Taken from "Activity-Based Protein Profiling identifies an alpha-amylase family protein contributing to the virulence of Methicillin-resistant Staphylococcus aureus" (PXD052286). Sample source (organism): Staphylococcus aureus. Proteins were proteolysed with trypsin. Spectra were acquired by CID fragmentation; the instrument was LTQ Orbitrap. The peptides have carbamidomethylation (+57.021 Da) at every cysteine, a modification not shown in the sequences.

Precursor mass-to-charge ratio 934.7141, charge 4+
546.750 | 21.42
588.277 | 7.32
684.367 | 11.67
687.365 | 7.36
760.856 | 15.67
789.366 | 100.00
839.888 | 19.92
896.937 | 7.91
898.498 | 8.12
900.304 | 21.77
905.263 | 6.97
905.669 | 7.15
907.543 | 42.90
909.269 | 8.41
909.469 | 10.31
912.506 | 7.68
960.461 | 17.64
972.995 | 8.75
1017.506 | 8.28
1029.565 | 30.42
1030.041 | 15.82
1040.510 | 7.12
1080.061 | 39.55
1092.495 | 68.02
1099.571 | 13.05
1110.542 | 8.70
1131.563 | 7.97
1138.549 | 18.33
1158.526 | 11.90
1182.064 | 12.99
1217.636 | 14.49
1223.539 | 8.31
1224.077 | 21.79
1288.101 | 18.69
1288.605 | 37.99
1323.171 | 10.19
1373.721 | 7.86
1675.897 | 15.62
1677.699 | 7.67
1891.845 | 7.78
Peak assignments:
y10 1092.495
y10^2 546.750
y11 +M 1223.539
y14^2 +PSL 760.856
y15^2 +G 789.366
y16^2 +T 839.888
y19^2 +GAL 960.461
y23^2 1138.549
y24^2 +S 1182.064
b10 1029.565
b12 +GM 1217.636
b14 +GV 1373.721
Sequences that fit:
* ALAQSAINFIGMGVSGGEIGALTGPSLMPGGQEEAYNK, 0.90
Chemical formula: C162H259N43O54S2 | Theoretical neutral mass: 3734.8284 Da | Precursor mass error: -0.3 ppm | Matched intensity: 46% | Bonds covered: 10 of 37 | Neutral mass: 3734.827 Da | Order taken from the database: A1-I10, G11-M12, G13-V14, G16-I19, G20-L22, P25-L27, P29-K38